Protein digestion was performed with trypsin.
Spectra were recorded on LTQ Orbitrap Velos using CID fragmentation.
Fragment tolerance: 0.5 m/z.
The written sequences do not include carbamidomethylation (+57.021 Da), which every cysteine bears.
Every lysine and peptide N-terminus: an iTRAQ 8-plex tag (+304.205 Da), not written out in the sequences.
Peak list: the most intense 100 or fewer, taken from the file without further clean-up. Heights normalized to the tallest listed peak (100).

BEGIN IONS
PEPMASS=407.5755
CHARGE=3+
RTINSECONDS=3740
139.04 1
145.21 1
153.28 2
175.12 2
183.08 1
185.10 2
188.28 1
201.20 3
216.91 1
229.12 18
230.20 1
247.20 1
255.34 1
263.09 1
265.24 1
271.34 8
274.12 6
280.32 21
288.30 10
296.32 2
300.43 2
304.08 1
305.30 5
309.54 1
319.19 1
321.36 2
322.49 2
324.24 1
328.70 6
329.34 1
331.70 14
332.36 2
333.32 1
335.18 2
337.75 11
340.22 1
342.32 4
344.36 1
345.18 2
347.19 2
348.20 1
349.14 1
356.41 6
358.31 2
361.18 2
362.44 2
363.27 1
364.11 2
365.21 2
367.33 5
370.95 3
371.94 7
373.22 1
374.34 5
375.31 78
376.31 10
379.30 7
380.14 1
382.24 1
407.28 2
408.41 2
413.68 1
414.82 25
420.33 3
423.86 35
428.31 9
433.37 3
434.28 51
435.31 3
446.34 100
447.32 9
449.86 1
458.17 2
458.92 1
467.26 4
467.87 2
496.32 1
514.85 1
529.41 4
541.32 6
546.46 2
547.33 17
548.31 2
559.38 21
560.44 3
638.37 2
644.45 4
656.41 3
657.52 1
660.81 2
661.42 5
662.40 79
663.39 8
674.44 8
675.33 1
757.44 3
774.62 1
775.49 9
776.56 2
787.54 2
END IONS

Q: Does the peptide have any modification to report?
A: Negative.

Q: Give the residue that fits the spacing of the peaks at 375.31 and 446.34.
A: Delta = 71.03; match: alanine (A) (residue mass 71.04).

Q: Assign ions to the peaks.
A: 288.30 y2 +LR, 375.31 y3 +S, 446.34 y4 +A, 559.38 y5 +L, 280.32 y5^2, 674.44 y6 +D, 337.75 y6^2, 434.28 b1 +E, 547.33 b2 +L, 662.40 b3 +D, 331.70 b3^2, 775.49 b4 +L, 423.86 b5^2 +A, 467.26 b6^2 +S, 428.31 y4-H2O, 656.41 y6-H2O, 529.41 b2-H2O, 644.45 b3-H2O, 757.44 b4-H2O, 414.82 b5-H2O^2, 376.31 y3 iso1, 435.31 b1 iso1, 447.32 y4 iso1, 548.31 b2 iso1, 560.44 y5 iso1, 657.52 y6-H2O iso1, 663.39 b3 iso1, 675.33 y6 iso1, 776.56 b4 iso1

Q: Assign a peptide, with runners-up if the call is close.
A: ELDLASLR
Reliability: confident, 99%